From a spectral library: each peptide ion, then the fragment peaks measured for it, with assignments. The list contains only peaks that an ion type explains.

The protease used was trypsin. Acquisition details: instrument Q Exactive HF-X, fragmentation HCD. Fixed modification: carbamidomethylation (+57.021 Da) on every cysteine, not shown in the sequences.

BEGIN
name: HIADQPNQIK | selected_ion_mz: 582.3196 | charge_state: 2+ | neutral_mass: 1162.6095
(101.0724 4) (Imm-Q)
(110.0732 65) (Imm-H)
(129.1038 21) (y1-18)
(130.0883 13) (y1-17)
(147.1149 21) (y1)
(212.1064 9) (PN internal)
(223.1585 100) (a2)
(251.1536 69) (b2)
(260.2011 7) (y2)
(304.1814 8) (b3-18)
(322.1950 4) (b3)
(340.1673 11) (QPN internal)
(388.6932 7) (b7^2+)
(437.2219 13) (b4)
(452.7251 9) (b8^2+)
(565.2825 24) (b5)
(599.3605 23) (y5)
(710.3909 16) (y6-17)
(727.4225 7) (y6)
(776.3815 4) (b7)
(842.4498 7) (y7)
(876.4505 5) (a8)
(896.4641 5) (y8-17)
(904.4452 9) (b8)
(913.4850 75) (y8)
(1026.5778 21) (y9)
END
Confidence: very strong, 99%

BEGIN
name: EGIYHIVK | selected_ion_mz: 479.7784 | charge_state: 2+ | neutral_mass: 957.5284
(102.0567 25) (a1)
(110.0731 34) (Imm-H)
(129.1042 93) (y1-18)
(130.0882 65) (y1-17)
(136.0776 90) (Imm-Y)
(147.1149 100) (y1)
(169.0630 10) (b2-18)
(187.0737 13) (b2)
(246.1845 26) (y2)
(330.2019 12) (y5^2+)
(359.2703 18) (y3)
(414.2186 23) (IYH internal)
(470.7734 46) (precursor-18^2+)
(496.3305 30) (y4)
(582.2739 45) (b5-18)
(659.3966 33) (y5)
(695.3621 25) (b6-18)
(794.4289 11) (b7-18)
END
Confidence: very strong, 99%